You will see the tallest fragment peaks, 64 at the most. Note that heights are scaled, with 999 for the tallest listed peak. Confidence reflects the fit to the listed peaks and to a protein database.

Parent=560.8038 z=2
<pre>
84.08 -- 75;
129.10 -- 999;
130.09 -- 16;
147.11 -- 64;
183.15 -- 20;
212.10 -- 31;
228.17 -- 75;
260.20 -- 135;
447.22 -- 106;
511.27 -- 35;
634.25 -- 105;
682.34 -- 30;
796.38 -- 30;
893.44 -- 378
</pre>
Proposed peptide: VKPNSYGDIK
ID confidence: almost certain, 99%
Elemental formula: C50H81N13O16
Precursor error: +0.6 ppm
Matched intensity: 99%
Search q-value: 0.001
Taxon: Pseudomonas putida
Specificity: one end was not made by the enzyme
Ions assigned: 129.10 (y1-H2O); 893.44 (y8); 260.20 (y2); 447.22 (y8²⁺); 634.25 (int PNSYGD); 228.17 (b2); 84.08 (imm. K-NH3); 147.11 (y1); 511.27 (y9²⁺); 212.10 (int PN); 796.38 (y7); 682.34 (y6); 130.09 (y1-NH3)

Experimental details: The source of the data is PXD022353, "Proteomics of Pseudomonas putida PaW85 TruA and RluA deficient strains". Sample species: Pseudomonas putida KT2440. Sample conditions: strain: PaW85 (KT2440 isogenic); material: whole cells; genotype: rluA deletion; medium: M9 glucose + casamino acids; time: mid-log phase. Proteins were digested with trypsin. MS used: LTQ Orbitrap XL.